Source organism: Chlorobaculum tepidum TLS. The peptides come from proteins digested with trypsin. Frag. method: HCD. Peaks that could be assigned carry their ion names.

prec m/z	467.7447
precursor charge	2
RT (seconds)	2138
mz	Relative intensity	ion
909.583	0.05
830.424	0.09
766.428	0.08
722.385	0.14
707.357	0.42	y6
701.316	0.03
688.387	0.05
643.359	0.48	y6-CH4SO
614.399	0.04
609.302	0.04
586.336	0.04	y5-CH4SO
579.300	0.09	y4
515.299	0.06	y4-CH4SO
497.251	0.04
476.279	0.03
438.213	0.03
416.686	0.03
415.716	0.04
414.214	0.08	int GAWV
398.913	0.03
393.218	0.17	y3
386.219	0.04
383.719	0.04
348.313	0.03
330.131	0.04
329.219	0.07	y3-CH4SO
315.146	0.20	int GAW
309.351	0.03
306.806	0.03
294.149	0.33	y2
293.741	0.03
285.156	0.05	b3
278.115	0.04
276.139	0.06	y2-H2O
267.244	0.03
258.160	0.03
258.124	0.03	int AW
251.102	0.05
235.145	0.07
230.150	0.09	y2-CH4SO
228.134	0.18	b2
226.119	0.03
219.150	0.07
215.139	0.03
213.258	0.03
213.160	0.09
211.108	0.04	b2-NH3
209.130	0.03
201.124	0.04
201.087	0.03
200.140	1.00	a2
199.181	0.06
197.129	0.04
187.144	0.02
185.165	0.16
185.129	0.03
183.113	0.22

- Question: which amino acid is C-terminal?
  K = lysine.

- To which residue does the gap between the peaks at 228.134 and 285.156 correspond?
  The interval measures 57.022 and matches glycine (G), residue mass 57.021.

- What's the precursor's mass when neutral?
  From (m/z − 1.00728) × 2 we get 933.475 Da.

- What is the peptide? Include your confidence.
  NLGAWVM[+15.9949]K
Probability correct: 0.99

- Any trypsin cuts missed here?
  There are none.